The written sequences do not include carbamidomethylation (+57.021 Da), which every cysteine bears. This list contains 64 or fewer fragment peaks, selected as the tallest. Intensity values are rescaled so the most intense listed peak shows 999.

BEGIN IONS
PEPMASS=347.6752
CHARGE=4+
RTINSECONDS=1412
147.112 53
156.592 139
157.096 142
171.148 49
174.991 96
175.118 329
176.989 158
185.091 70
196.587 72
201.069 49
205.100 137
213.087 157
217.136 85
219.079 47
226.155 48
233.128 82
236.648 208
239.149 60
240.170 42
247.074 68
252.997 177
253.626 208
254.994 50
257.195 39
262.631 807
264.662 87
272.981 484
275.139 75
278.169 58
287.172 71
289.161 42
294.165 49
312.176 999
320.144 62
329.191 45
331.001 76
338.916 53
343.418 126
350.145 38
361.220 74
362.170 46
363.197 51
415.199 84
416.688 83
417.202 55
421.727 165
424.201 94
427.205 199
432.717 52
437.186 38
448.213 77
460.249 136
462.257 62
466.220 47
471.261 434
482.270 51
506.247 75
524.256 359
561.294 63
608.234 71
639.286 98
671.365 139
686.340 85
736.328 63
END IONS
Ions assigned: 175.12 is y1 +R, 312.18 is y2 +H, 156.59 is y2^2, 427.21 is y3 +D, 524.26 is y4 +P, 262.63 is y4^2, 639.29 is y5 +D, 320.14 is y5^2, 257.20 is b2 +KK, 432.72 is b7^2, 294.17 is y2-18, 205.10 is y3-18^2, 506.25 is y4-18, 253.63 is y4-18^2, 240.17 is b2-17, 424.20 is b7-17^2, 343.42 is parent-17^4, 185.09 is int DP-28, 213.09 is int DP, 219.08 is int MD-28, 226.16 is int KP, 247.07 is int MD, 350.15 is int PDH, 362.17 is int PYT, 608.23 is int PYTMD
Possible peptides:
1. KKPYTMDPDHR: 99%
PTMs: none
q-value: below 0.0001
From protein: AP-3 complex subunit beta-1 (AP3B1, O00203)
Position in protein: 288-298
Protein's organism: Homo sapiens

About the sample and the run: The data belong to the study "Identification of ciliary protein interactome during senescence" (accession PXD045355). Sample source (organism): Homo sapiens. Experimental condition: strain: RPTEC/TERT1; material: renal proximal tubular epithelial cells; genotype: APEX2 only; extract: streptavidin enrichment of biotinylated proteins. The peptides come from proteins digested with trypsin. MS used: Q Exactive.